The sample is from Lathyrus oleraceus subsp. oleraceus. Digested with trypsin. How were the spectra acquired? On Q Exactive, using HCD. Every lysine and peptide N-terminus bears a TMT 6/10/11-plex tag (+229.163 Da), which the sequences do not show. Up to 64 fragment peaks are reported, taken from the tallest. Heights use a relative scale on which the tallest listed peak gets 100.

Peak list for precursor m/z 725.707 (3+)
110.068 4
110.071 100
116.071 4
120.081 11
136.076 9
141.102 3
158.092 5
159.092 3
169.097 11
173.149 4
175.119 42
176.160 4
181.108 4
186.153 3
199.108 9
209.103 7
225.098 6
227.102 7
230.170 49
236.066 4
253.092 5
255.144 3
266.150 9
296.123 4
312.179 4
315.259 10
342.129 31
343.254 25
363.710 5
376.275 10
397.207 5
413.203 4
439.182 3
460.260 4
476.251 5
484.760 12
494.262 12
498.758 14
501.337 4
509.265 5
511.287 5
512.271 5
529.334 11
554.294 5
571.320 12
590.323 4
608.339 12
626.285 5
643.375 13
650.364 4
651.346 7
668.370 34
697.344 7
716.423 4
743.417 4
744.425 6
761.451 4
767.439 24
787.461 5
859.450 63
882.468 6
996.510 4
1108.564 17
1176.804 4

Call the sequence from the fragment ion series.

The precursor is at m/z 725.707, its charge is 3+, and its neutral mass is 2174.099 Da.

The y ions, taken from the C-terminus, build up from water plus a proton (19.018):
y1 175.119: +156.101 = R
y? 571.320: +396.201 = a gap, left open
y? 668.370: +97.050 = P
y? 767.439: +99.069 = V
y? 882.468: +115.029 = D
y? 1108.564: +226.096 = a gap (could be E + P, in either order)
MH+ minus the last y ion: 1066.54 = a gap, left open

b ions, from the N-terminus, starting at a proton (1.007):
b1 343.254: +342.247 = L/I with the terminal +229.16
b2 529.334: +186.080 = W
b3 643.375: +114.041 = N
b4 744.425: +101.050 = T
b5 859.450: +115.025 = D
b6 996.510: +137.060 = H

Given the precursor mass, the b ion at 996.510 and the y ion at 1108.564 break bonds that are 71.04 apart: A

Partial sequence: LWNTDHA(226.096 Da)DVP(396.201 Da)R. L is written for L/I.

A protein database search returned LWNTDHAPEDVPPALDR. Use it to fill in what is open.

- PE: calculated 226.095, observed 226.096
- PALD: calculated 396.201, observed 396.201
Whole peptide: calculated 2174.096 Da, measured 2174.099.

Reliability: high
Peak annotations:
* 175.119 = y1
* 571.320 = y5
* 668.370 = y6
* 767.439 = y7
* 882.468 = y8
* 1108.564 = y10
* 343.254 = b1
* 529.334 = b2
* 643.375 = b3
* 744.425 = b4
* 859.450 = b5
* 996.510 = b6
* 498.758 = b6++
* 158.092 = y1-NH3
* 554.294 = y5-NH3
* 650.364 = y6-H2O
* 651.346 = y6-NH3
* 315.259 = a1
* 501.337 = a2
* 141.102 = int AP-CO
* 169.097 = int AP
* 181.108 = int HA-CO
* 199.108 = int PE-CO
* 209.103 = int HA
* 225.098 = int DH-CO
* 227.102 = int PE
* 253.092 = int DH
* 266.150 = int PPA
* 342.129 = int PED
* 397.207 = int PALD
* 494.262 = int PPALD
* 110.071 = H immonium
* 159.092 = W immonium
* 230.170 = cleaved tag